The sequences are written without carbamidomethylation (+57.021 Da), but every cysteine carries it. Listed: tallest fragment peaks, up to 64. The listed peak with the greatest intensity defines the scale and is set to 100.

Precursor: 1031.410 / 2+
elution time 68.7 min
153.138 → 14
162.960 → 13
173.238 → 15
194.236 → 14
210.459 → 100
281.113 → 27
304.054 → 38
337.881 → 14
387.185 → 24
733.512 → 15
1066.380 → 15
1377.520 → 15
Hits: {"KEEPEEEEDDM(+15.99)GFSLFD": "60%", "none of these": "40%"}
Precursor neutral mass: 2060.805 Da
Marked peaks: y2 at 281.11, b3 at 387.19, b11 at 1377.52

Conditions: Taxonomy: Toxoplasma gondii. The digesting enzyme was trypsin. Data acquired on Q Exactive HF.